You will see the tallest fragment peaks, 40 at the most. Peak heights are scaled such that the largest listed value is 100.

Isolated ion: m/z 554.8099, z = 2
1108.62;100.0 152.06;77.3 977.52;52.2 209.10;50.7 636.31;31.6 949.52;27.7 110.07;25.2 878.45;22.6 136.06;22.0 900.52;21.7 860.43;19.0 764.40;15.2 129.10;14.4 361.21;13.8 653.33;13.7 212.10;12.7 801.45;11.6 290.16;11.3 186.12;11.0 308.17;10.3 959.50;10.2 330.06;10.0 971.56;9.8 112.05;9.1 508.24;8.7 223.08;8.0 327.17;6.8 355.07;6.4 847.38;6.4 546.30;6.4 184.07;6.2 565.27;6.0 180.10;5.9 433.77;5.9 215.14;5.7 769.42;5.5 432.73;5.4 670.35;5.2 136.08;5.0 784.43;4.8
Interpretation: HAVAEGAKNVL (prob. 0.99)
Theoretical neutral mass: 1107.6037 Da
Error: +1.4 ppm
Matched intensity: 60%
Cleavages seen: 8 of 10
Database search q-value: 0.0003
From protein: Serine/threonine-protein kinase N1 (PKN1, Q16512)
Order not fixed by the main ion series: A4-G6
Annotation:
y8 801.45
y9 900.52
y10 971.56
b2 209.10
b3 308.17
b6 565.27
b7 636.31
b8 764.40
b9 878.45
b10 977.52
y8-NH3 784.43
b3-H2O 290.16
b10-H2O 959.50
a10 949.52
precursor-NH3^2+ 546.30
precursor 1108.62
imm H 110.07

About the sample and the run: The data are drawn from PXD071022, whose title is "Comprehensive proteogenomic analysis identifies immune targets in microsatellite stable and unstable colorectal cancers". organism=Homo sapiens. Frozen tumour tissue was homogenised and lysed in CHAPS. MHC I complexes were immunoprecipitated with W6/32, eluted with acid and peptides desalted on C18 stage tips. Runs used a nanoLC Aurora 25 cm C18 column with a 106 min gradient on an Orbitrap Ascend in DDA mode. Sample conditions: material: primary tumor tissue (rectum); clinical group: rectum adenocarcinoma; extract: HLA class I peptides (W6/32 immunoprecipitation). No enzymatic digestion preceded the measurement of these peptides. The instrument in this experiment was Orbitrap Ascend.